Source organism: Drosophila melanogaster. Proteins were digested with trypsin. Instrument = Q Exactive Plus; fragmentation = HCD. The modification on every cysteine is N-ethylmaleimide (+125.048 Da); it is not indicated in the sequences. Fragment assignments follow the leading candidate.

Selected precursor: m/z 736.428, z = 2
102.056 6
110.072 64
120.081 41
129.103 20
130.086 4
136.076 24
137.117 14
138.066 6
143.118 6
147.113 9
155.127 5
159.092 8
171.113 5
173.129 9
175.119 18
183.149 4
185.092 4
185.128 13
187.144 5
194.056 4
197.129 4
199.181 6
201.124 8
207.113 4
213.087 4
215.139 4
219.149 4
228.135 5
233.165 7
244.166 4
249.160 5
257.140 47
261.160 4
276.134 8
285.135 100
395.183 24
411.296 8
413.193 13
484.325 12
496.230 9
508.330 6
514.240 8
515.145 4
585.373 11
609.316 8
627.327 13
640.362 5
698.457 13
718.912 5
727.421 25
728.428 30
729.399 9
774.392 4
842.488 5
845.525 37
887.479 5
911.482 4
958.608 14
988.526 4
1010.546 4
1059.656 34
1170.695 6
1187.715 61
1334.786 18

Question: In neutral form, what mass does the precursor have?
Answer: Neutral mass = 2 × (m/z − 1.00728) = 1470.841 Da.

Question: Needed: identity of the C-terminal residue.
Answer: R, that is, arginine.

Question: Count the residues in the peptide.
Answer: The peptide is 12 residues long.

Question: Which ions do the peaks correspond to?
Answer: y1 +R 175.119; y4 +PLV 484.325; y5 +T 585.373; y6 +L 698.457; y7 +F 845.525; y8 +I 958.608; y9 +T 1059.656; y10 +Q 1187.715; y11 +F 1334.786; b2 +HF 285.135; b3 +Q 413.193; b4 +T 514.240; b5 +I 627.327; b6 +F 774.392; b7 +L 887.479; b8 +T 988.526; y10-NH3 1170.695; b3-H2O 395.183; b4-H2O 496.230; b5-H2O 609.316; b11-H2O++ 640.362; a2 257.140; precursor-H2O++ 727.421; int TI-CO 187.144; int TI-H2O 197.129; int TI 215.139; int IF-CO 233.165; int IF 261.160; int FQ 276.134; H immonium 110.072; F immonium 120.081

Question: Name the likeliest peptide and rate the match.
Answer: HFQTIFLTPLVR, 99%

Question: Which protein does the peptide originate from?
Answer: Guanine nucleotide-binding protein-like 1 (Ns4, Q9VIJ9), residues 369 to 380.

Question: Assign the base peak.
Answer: The ion at m/z 285.135 is b2, corresponding to the first 2 residues (HF), charge 1+.

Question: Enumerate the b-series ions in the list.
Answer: b2, b3, b4, b5, b6, b7 and b8.